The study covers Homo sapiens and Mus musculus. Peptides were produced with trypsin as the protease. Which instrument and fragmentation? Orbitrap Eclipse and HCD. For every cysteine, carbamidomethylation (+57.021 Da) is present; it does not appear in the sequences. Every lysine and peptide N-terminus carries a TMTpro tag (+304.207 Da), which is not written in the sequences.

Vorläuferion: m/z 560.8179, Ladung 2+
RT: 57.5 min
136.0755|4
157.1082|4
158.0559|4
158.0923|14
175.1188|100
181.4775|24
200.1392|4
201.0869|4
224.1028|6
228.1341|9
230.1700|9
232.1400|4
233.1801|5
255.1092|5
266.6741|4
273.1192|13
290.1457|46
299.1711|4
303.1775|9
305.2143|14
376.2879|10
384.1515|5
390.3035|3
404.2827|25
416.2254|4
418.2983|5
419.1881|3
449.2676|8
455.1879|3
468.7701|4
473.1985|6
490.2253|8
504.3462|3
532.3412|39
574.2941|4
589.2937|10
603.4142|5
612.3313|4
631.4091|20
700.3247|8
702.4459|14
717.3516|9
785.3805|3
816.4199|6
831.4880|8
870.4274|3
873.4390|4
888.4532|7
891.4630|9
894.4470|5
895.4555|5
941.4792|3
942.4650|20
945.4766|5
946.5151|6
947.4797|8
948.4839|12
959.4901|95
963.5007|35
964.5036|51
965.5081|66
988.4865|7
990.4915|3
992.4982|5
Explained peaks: 175.1188 [y1], 290.1457 [y2], 532.3412 [b2], 404.2827 [b1], 631.4091 [b3], 702.4459 [b4], 158.0923 [y1-NH3], 305.2143 [cleaved tag], 273.1192 [y2-NH3], 376.2879 [a1], 589.2937 [y5], 717.3516 [y6], 228.1341 [int QV], 831.4880 [b5], 490.2253 [y4], 700.3247 [y6-NH3], 473.1985 [y4-NH3], 946.5151 [b6], 603.4142 [a3], 299.1711 [int QVA], 201.0869 [int AE], 200.1392 [int QV-CO], 157.1082 [y1-H2O], 504.3462 [a2], 419.1881 [y3]
Leading candidate: VQVAEDR
Confidence: confident, 99%
Modified residues: only the fixed ones | Monoisotopic mass: 1119.6209 Da | Cleavages seen: 6 of 6 | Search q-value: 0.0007 | Organism: Mus musculus | Precursor neutral mass: 1119.621 Da